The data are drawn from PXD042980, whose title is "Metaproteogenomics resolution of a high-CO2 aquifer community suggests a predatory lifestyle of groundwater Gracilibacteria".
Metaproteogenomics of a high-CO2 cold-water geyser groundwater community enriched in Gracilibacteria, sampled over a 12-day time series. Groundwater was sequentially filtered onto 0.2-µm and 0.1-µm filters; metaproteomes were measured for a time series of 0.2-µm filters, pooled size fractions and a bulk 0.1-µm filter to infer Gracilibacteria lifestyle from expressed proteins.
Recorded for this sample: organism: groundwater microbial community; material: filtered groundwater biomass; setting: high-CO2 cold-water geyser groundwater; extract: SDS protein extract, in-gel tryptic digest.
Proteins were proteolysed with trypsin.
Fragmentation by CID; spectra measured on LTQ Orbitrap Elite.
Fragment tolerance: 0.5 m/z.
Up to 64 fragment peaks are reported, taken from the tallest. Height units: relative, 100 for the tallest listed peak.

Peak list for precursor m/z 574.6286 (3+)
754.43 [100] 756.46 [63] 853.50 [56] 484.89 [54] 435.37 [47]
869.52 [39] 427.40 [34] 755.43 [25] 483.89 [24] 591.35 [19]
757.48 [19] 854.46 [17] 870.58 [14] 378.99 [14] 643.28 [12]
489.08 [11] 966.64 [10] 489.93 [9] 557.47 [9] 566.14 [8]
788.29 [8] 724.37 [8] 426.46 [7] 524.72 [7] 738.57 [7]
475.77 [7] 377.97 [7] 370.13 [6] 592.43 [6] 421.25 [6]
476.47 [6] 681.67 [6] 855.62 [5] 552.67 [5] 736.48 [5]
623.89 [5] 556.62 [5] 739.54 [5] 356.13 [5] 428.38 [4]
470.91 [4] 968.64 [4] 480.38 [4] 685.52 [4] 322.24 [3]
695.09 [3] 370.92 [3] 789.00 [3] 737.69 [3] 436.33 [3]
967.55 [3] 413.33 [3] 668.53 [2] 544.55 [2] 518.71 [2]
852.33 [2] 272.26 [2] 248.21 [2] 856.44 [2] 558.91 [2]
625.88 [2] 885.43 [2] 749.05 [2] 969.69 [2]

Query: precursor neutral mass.
1720.864 Da; that is (m/z − 1.00728) times 3.

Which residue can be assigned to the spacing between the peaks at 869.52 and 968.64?
Taking the difference yields 99.12, in agreement with valine (V), residue mass 99.07.

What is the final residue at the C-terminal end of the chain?
K (lysine).

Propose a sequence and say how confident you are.
DRGQDALIVYDDLTK
Posterior probability: 0.99
Other candidates: none in contention

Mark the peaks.
y2	248.21
y5	591.35
y6	754.43
y7	853.50
y7^2	427.40
y8	966.64
y8^2	483.89
b2	272.26
b6	643.28
b7	756.46
b7^2	378.99
b8	869.52
b8^2	435.37
b9	968.64
b9^2	484.89
b11^2	623.89
b10-H2O^2	557.47
y5 iso1	592.43
y6 iso1	755.43
b7 iso1	757.48
y7 iso1	854.46
b8 iso1	870.58
y8 iso1	967.55
b9 iso1	969.69

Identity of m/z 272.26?
The ion at m/z 272.26 is b2, corresponding to the first 2 residues (DR), charge 1+.

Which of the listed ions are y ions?
y2, y5, y6, y7 and y8.

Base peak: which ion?
The ion y6 gives the peak at m/z 754.43; it corresponds to the last 6 residues (YDDLTK), charge 1+.

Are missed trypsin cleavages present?
Yes, 1; the enzyme did not cut after R2.